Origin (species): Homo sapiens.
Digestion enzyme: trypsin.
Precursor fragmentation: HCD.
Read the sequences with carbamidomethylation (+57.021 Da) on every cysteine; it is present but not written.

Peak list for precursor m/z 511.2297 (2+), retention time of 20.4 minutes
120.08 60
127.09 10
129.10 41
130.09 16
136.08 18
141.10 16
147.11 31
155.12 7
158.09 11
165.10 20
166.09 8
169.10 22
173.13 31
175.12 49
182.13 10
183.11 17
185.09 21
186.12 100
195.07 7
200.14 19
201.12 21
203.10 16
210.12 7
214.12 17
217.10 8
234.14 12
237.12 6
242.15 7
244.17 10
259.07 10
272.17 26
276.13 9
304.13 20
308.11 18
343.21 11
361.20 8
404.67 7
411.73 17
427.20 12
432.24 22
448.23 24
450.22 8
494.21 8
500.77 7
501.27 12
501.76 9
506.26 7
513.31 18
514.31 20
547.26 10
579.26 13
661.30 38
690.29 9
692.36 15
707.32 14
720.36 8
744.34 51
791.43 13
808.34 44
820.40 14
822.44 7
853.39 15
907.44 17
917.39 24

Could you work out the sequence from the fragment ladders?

The precursor sits at m/z 511.2297 with charge 2+, so the neutral mass is 1020.445 Da.

y series (read from the C-terminus; start 19.018, water plus a proton):
y1 175.12: +156.10 = R
y2 361.20: +186.08 = W
y3 432.24: +71.04 = A
y4 547.26: +115.02 = D
y5 661.30: +114.04 = N
y6 808.34: +147.04 = M(+15.99)
From the last y ion to the whole peptide (MH+): 213.11 = a mass that would fit G + R, or N + V

The steps fix [213.11]M[Oxidation]NDAWR, where a mass stands for residues that they leave open.

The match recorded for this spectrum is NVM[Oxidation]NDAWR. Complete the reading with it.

Gap 213.11 -> NV (213.111)
The peptide's calculated mass is 1020.445 Da.

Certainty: 99%
Fragment annotation: 158.09 y1-NH3 | 175.12 y1 | 186.12 a2 | 214.12 b2 | 361.20 y2 | 404.67 y6++ | 432.24 y3 | 547.26 y4 | 661.30 y5 | 744.34 y6-CH4SO | 808.34 y6